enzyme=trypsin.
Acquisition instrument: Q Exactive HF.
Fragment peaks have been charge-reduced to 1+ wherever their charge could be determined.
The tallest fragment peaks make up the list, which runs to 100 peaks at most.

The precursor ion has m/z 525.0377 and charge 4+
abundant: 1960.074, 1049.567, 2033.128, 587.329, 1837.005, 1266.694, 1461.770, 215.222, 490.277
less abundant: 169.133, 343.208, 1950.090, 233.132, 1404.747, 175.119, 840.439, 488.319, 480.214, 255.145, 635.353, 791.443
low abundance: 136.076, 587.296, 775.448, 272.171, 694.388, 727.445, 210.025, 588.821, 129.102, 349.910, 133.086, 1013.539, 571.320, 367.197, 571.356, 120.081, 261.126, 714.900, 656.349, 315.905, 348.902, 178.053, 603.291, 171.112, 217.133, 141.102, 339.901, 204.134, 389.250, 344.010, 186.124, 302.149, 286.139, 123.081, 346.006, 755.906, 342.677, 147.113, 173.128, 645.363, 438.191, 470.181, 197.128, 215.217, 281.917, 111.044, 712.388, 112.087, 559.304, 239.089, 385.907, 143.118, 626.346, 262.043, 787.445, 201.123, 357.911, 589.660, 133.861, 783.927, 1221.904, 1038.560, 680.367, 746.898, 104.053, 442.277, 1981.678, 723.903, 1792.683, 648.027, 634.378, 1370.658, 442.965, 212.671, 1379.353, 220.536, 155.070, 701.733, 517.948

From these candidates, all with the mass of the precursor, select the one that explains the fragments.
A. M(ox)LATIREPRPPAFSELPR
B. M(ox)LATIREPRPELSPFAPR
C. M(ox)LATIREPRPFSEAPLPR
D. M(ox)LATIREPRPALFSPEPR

Best fit: B

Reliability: 99%
Ions assigned:
587.329  y5
1837.005  y16
1266.694  y11
490.277  y4
343.208  y3
1950.090  y17
233.132  a2
175.119  y1
255.145  y2-NH3
272.171  y2
1013.539  y9
120.081  imm. F
261.126  b2
656.349  y6-H2O
755.906  b13^2
197.128  b2-CH4SO
712.388  b12^2
112.087  imm. R-NH3
787.445  y7
680.367  int(PRPELS)
746.898  b13-H2O^2
104.053  imm. M
442.277  int(ATIR)
517.948  y13^3